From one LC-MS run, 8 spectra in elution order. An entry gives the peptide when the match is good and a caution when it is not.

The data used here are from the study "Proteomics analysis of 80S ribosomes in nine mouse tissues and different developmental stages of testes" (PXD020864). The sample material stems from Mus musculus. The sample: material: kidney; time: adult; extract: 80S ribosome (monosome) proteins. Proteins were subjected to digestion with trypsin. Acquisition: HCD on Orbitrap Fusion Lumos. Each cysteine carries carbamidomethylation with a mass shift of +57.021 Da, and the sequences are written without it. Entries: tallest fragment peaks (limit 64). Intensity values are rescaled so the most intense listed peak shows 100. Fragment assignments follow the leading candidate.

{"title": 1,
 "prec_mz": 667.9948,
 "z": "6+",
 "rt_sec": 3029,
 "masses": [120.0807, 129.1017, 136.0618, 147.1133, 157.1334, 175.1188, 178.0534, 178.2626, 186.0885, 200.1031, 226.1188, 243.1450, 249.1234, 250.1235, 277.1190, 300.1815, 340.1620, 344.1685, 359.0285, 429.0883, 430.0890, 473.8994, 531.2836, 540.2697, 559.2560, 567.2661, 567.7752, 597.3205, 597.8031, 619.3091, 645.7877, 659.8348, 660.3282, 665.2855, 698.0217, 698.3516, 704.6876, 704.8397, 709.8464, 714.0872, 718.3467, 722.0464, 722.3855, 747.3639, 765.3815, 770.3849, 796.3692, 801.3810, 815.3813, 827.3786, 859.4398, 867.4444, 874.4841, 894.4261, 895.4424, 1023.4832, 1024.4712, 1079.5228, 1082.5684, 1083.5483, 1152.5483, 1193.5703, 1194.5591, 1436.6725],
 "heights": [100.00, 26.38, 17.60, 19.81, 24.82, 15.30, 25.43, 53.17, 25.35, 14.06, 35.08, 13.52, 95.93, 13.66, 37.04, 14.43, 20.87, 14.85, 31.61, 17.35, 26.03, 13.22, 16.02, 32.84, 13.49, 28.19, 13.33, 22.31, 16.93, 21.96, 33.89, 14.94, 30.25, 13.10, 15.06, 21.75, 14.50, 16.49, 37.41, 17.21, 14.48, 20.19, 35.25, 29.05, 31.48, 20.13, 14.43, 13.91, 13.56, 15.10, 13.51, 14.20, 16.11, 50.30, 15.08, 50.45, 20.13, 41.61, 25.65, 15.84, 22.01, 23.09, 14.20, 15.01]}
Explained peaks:
147.1133: y1 +K
867.4444: y7
1079.5228: y9 +PD
540.2697: y9(2+)
1193.5703: y10 +N
895.4424: y16(2+)
277.1190: b2 +FE
709.8464: b13(2+)
129.1017: y1-H2O
249.1234: a2
340.1620: int. PQN
120.0807: Imm-F
Candidates:
1. FEGQFSINKVPGNFHVSTHSATAQPQNPDMTHTIHK 0.60

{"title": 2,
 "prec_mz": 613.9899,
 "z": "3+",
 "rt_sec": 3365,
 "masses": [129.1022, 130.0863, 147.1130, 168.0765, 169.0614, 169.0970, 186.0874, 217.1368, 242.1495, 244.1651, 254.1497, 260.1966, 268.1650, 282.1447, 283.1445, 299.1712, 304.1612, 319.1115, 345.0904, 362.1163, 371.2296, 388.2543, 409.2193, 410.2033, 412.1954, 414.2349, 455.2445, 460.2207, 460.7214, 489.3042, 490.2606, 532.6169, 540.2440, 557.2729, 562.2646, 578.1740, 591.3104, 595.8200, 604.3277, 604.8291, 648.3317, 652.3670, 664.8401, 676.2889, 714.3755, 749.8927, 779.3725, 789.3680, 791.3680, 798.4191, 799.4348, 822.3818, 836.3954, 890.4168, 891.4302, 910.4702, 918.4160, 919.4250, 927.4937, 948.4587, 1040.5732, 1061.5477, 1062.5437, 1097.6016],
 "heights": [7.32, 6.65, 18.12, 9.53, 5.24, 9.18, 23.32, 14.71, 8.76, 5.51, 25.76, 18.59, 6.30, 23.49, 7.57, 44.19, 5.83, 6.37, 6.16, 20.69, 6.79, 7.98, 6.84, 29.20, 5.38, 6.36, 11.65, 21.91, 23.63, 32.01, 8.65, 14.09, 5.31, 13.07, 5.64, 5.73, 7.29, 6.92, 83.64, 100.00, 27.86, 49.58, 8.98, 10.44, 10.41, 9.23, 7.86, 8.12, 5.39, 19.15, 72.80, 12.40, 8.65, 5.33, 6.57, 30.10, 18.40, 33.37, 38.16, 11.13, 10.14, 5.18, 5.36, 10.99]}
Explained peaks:
147.1130: y1 +K
244.1651: y2 +P
664.8401: y11(2+)
714.3755: y12(2+) +V
749.8927: y13(2+) +A
798.4191: y14(2+) +P
532.6169: y14(3+)
129.1022: y1-H2O
130.0863: y1-NH3
217.1368: a2
Candidates:
1. MIPAVVDGEFFPRHPK 0.90
Share of listed intensity explained: 10%
Backbone bonds with an ion: 6 of 15
Residues the ladder does not order: M1-I2, V6-H14
Another precursor seems to contribute: QGIQFYTQLK [z=2] - b2 186.0874, y2 260.1966, b3 299.1712, y3 388.2543, y4 489.3042, y5 652.3670, y6 799.4348, y7 927.4937, y8 1040.5732, y9 1097.6016

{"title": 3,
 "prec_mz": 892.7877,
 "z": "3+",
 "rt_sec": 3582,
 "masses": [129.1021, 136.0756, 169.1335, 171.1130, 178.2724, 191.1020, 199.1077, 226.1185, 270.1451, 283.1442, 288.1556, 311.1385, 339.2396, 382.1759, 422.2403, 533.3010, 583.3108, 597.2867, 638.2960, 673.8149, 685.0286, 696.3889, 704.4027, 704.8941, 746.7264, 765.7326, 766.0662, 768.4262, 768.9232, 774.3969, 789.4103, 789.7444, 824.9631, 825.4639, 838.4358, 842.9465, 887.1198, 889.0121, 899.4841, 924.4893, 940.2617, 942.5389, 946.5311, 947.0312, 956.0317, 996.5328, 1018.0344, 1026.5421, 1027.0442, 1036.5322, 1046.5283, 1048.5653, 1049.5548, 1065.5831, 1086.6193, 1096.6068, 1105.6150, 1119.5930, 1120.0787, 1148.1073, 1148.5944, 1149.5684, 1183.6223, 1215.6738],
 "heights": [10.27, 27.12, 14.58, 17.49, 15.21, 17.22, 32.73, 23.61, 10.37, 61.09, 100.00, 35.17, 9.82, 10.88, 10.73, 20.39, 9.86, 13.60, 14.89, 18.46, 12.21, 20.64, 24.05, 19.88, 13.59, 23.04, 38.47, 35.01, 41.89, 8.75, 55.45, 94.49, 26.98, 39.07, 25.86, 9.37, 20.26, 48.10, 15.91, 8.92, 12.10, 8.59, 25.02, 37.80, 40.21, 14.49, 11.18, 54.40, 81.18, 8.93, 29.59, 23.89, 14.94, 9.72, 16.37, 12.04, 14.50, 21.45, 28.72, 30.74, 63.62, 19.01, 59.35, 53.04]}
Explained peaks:
1065.5831: y9
533.3010: y9(2+)
704.4027: y13(2+)
768.4262: y14(2+) +Q
824.9631: y15(2+) +I
889.0121: y16(2+) +K
946.5311: y17(2+) +D
1026.5421: y18(2+) +C
1119.5930: y19(2+) +W
1148.1073: y20(2+) +G
765.7326: y20(3+)
1183.6223: y21(2+) +A
789.4103: y21(3+)
311.1385: b2 +YF
382.1759: b3 +A
838.4358: y7-NH3
1048.5653: y9-NH3
1018.0344: y18-NH3(2+)
283.1442: a2
887.1198: parent-NH3(3+)
136.0756: Imm-Y
766.0662: y20(3+) iso1
768.9232: y14(2+) iso1
789.7444: y21(3+) iso1
825.4639: y15(2+) iso1
947.0312: y17(2+) iso1
1027.0442: y18(2+) iso1
Candidates:
1. YFAGWCDKIQGATIPINQARPNR 0.90
Share of listed intensity explained: 56%
Backbone bonds with an ion: 10 of 22
Residues the ladder does not order: Y1-F2, G11-I14, P15-R23

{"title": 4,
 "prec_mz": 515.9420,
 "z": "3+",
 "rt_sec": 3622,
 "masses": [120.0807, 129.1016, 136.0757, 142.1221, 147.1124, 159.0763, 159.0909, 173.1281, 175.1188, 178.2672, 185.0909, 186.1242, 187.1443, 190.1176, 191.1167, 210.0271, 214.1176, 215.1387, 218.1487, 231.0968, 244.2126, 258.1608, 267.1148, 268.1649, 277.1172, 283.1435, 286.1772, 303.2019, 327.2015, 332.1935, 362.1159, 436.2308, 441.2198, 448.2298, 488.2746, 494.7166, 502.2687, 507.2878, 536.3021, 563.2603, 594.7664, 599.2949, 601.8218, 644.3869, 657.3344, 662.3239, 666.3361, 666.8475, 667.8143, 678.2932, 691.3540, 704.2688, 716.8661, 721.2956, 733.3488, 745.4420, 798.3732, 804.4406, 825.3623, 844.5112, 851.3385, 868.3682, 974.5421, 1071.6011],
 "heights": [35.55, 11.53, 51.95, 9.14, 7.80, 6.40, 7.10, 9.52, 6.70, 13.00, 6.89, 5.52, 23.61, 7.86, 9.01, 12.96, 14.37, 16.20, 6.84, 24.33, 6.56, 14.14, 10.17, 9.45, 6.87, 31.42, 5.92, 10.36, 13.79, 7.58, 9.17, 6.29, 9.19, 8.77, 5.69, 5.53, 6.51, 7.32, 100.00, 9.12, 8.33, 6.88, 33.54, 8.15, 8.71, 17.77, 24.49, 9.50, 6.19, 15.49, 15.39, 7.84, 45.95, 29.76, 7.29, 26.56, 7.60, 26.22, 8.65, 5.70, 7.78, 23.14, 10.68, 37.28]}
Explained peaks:
175.1188: y1 +R
448.2298: y3 +LC
563.2603: y4 +D
691.3540: y5 +K
804.4406: y6 +I
974.5421: y8 +GI
1071.6011: y9 +P
536.3021: y9(2+)
601.8218: y10(2+) +M
716.8661: y12(2+) +TE
215.1387: b2 +IT
657.3344: y11-H2O(2+)
187.1443: a2
268.1649: int. PGI
Candidates:
1. ITEMPGIIKDLCR 0.99
Share of listed intensity explained: 36%
Backbone bonds with an ion: 10 of 12
Residues the ladder does not order: G6-I7, L11-C12

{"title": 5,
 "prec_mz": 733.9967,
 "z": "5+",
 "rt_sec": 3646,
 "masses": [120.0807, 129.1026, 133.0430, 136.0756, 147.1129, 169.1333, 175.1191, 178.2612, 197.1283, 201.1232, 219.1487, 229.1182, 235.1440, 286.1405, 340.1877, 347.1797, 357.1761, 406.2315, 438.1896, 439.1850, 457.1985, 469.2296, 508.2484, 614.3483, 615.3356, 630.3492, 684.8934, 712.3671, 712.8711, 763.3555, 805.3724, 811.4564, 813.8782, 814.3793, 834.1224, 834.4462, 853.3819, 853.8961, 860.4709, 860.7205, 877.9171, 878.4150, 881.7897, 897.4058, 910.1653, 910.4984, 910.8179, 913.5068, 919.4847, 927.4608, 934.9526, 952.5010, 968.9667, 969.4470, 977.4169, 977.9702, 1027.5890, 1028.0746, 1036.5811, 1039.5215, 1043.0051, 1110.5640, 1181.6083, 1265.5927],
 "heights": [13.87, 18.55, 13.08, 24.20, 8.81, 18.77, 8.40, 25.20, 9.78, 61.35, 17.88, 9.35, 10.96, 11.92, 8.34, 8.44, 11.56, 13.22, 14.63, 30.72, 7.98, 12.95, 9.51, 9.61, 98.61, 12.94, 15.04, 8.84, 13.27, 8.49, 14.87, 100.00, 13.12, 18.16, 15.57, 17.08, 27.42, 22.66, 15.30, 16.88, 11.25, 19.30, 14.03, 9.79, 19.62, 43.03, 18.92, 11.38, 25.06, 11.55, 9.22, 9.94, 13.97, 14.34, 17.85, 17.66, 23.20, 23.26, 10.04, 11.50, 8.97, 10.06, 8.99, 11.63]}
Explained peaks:
147.1129: y1 +K
615.3356: y5
811.4564: y7 +PV
406.2315: y7(2+)
229.1182: b2 +DI
881.7897: b23(3+)
919.4847: b24(3+) +I
952.5010: b25(3+) +V
129.1026: y1-H2O
684.8934: b12-H2O(2+)
201.1232: a2
286.1405: int. DGI
340.1877: int. PLE
357.1761: int. QEV
469.2296: int. PLEE
133.0430: Imm-C(cam)
Candidates:
1. DIDVVRPNIVKHPLTQEVKECDGIVPVPLEEK 0.90
Share of listed intensity explained: 37%
Backbone bonds with an ion: 6 of 31
Residues the ladder does not order: D1-I2, D3-G23, P26-V27, P28-E31

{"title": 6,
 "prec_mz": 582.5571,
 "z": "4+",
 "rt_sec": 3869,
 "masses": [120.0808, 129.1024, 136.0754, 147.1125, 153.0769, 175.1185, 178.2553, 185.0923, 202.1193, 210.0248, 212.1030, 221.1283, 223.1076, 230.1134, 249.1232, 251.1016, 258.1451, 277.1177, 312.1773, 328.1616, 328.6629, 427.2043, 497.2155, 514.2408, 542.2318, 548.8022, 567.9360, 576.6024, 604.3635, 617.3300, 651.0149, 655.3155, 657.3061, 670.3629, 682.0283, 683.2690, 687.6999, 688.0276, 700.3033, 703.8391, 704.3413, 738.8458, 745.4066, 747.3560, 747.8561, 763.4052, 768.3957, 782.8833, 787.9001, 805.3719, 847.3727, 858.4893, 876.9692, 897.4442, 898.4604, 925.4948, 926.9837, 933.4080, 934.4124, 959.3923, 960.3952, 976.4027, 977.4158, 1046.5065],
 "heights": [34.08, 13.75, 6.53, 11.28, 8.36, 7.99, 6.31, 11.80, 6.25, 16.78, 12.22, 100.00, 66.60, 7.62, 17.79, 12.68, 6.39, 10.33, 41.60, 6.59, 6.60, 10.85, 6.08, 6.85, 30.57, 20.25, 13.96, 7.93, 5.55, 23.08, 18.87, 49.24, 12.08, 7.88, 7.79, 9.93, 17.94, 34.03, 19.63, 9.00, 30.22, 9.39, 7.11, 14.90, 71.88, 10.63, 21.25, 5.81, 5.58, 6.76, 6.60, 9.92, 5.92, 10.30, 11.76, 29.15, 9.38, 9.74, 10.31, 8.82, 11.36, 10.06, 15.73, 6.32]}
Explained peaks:
147.1125: y1 +K
745.4066: y6
858.4893: y7 +I
548.8022: y9(2+) +TH
670.3629: y11(2+) +KD
763.4052: y12(2+) +W
876.9692: y14(2+) +NL
925.4948: y15(2+) +P
617.3300: y15(3+)
651.0149: y16(3+) +T
249.1232: b2 +TF
129.1024: y1-H2O
258.1451: y2-H2O
221.1283: a2
120.0808: Imm-F
Candidates:
1. TFQTPNLWKDTHIQEIVEK 0.99
Share of listed intensity explained: 30%
Backbone bonds with an ion: 10 of 18
Residues the ladder does not order: T1-F2, N6-L7, K9-D10, T11-H12, Q14-E18

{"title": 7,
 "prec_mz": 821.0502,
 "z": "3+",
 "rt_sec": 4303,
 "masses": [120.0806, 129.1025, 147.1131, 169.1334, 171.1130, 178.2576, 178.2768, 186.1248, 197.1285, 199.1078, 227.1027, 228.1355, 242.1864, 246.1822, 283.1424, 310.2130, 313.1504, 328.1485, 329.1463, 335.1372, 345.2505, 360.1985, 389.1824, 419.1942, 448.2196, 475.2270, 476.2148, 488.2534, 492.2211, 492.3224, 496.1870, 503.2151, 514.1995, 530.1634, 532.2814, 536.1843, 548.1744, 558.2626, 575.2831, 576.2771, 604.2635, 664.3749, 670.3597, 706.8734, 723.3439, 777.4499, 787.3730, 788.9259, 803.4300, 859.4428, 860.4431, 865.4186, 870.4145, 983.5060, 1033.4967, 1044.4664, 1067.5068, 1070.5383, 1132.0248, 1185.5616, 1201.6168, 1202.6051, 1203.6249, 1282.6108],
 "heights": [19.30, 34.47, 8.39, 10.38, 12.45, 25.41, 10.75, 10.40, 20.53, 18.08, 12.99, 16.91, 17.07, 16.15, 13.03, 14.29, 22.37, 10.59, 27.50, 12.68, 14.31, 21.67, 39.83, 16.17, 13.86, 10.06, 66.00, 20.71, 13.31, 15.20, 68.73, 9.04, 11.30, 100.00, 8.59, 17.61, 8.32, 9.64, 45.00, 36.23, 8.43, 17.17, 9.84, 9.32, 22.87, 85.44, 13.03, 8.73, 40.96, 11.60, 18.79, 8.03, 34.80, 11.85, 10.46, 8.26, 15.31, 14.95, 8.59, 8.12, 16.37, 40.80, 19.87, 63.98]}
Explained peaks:
360.1985: y3 +GQR
576.2771: y5 +TD
723.3439: y6 +F
870.4145: y7 +F
983.5060: y8 +L
1070.5383: y9 +S
1185.5616: y10 +D
1282.6108: y11 +P
1067.5068: y18(2+)
1132.0248: y19(2+) +E
199.1078: b2 +TP
328.1485: b3 +E
475.2270: b4 +F
604.2635: b5 +E
558.2626: y5-H2O
787.3730: b14-H2O(2+)
171.1130: a2
503.2151: int. PEFE
120.0806: Imm-F
Candidates:
1. TPEFEEFNGKPDSLFFTDGQR 0.99
Share of listed intensity explained: 25%
Backbone bonds with an ion: 12 of 20
Residues the ladder does not order: T1-P2, E6-K10, T17-D18, G19-R21

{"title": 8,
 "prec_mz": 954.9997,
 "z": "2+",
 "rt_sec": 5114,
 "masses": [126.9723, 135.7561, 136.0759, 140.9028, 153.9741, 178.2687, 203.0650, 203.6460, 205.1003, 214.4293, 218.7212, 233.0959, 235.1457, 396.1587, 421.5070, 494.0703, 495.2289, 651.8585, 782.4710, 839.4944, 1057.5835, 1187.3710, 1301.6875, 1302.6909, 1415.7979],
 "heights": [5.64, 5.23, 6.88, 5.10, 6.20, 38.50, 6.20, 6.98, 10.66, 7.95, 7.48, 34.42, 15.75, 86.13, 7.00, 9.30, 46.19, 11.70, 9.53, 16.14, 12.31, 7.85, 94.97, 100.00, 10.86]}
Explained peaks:
782.4710: y8
839.4944: y9 +G
1057.5835: y11 +SM
1301.6875: y13 +PF
233.0959: b2 +TM
396.1587: b3 +Y
495.2289: b4 +V
205.1003: a2
136.0759: Imm-Y
1302.6909: y13 iso1
Candidates:
1. TMYVIPFSMGPLGSPLAK 0.90
Share of listed intensity explained: 73%
Backbone bonds with an ion: 7 of 17
Residues the ladder does not order: T1-M2, P6-F7, S8-M9, P11-K18